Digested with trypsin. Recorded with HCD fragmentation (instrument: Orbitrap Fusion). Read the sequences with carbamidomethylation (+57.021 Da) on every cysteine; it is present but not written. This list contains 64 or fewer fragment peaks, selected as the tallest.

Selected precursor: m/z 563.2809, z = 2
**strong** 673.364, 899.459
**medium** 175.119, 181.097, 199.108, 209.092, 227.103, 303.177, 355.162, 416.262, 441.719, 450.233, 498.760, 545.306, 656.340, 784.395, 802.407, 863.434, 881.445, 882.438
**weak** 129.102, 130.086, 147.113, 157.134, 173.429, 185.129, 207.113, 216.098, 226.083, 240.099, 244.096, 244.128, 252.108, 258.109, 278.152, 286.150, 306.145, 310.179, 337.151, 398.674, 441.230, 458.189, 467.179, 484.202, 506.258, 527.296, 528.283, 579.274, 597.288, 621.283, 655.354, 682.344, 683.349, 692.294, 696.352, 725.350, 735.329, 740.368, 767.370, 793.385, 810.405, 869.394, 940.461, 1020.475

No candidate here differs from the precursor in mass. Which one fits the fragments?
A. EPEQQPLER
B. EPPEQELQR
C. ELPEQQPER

Select B (EPPEQELQR). Matching b and y ions: 6 for A, 10 for B and 4 for C.

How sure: near certain
Fragment matches:
m/z 899.459: y7
m/z 673.364: y5
m/z 802.407: y6
m/z 545.306: y4
m/z 209.092: b2-H2O
m/z 199.108: a2
m/z 450.233: y7^2+
m/z 227.103: b2
m/z 498.760: y8^2+
m/z 416.262: y3
m/z 175.119: y1
m/z 882.438: y7-NH3
m/z 355.162: int PEQ
m/z 656.340: y5-NH3
m/z 303.177: y2
m/z 784.395: y6-H2O
m/z 881.445: y7-H2O
m/z 441.719: y7-NH3^2+
m/z 306.145: b3-H2O
m/z 484.202: int PEQE
m/z 655.354: y5-H2O
m/z 441.230: y7-H2O^2+
m/z 286.150: y2-NH3
m/z 258.109: int EQ
m/z 597.288: int PEQEL
m/z 692.294: b6-H2O
m/z 527.296: y4-H2O
m/z 337.151: int PEQ-H2O
m/z 240.099: int EQ-H2O
m/z 725.350: int PEQELQ
m/z 528.283: y4-NH3